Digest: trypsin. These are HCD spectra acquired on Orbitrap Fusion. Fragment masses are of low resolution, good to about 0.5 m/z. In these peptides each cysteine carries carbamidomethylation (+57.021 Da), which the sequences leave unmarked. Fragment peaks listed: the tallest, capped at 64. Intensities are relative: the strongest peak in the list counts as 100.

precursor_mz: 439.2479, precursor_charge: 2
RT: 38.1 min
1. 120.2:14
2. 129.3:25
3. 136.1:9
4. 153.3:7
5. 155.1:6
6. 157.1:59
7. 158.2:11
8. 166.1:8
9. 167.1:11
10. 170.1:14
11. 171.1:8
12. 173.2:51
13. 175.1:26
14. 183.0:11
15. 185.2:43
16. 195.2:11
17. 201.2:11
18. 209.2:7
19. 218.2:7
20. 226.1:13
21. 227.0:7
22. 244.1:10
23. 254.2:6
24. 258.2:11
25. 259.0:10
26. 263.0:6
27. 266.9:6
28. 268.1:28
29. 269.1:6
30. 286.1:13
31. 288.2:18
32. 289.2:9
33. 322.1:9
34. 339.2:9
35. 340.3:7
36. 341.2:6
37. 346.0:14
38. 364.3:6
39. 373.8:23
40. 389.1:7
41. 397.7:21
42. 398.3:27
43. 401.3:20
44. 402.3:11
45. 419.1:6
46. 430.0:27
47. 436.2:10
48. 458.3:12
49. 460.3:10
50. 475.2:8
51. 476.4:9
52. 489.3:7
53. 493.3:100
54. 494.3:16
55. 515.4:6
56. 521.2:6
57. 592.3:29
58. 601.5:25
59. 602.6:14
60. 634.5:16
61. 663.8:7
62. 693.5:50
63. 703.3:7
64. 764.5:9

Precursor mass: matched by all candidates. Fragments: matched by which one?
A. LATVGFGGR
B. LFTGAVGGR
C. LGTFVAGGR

Choice A (LATVGFGGR).

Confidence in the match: 99%
Ions assigned:
* 120.2 = F immonium
* 157.1 = a2+
* 167.1 = b2-H2O+
* 175.1 = y1+
* 185.2 = b2+
* 258.2 = a3+
* 268.1 = b3-H2O+
* 286.1 = b3+
* 419.1 = y4-NH3+
* 436.2 = y4+
* 493.3 = y5+
* 494.3 = y5+ isotope
* 592.3 = y6+
* 693.5 = y7+
* 703.3 = b8+
* 764.5 = y8+